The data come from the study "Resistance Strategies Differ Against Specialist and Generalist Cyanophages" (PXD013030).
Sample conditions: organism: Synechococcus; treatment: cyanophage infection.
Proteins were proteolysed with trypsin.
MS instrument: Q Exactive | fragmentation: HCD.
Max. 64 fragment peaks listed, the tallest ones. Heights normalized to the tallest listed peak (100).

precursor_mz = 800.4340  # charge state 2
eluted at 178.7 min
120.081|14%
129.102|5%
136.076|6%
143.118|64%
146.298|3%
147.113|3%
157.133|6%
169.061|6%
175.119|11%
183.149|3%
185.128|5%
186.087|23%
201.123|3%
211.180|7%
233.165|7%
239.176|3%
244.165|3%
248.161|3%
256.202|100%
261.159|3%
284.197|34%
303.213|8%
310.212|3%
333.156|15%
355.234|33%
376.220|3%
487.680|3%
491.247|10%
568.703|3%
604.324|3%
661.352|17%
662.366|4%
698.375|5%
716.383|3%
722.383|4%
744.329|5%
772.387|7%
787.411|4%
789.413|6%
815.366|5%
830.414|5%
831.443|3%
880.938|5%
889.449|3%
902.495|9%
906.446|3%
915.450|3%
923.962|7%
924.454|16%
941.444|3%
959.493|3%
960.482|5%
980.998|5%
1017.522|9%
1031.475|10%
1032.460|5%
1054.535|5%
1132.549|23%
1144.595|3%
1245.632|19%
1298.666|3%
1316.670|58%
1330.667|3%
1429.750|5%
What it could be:
#1 [+57.0215]-LIALDDLQGLDQTK	80%
#2 other	20%
Precursor neutral mass: 1598.853 Da
Fragment assignments:
| m/z | ion |
|---|---|
| 147.113 | y1 |
| 248.161 | y2 |
| 376.220 | y3 |
| 491.247 | y4 |
| 604.324 | y5 |
| 661.352 | y6 |
| 789.413 | y7 |
| 902.495 | y8 |
| 1017.522 | y9 |
| 1132.549 | y10 |
| 1245.632 | y11 |
| 1316.670 | y12 |
| 1429.750 | y13 |
| 284.197 | b2 |
| 355.234 | b3 |
| 698.375 | b6 |
| 129.102 | y1-H2O |
| 772.387 | y7-NH3 |
| 1298.666 | y12-H2O |
| 143.118 | a1 |
| 256.202 | a2 |
| 157.133 | internal IA-CO |
| 185.128 | internal IA |
| 186.087 | internal QG |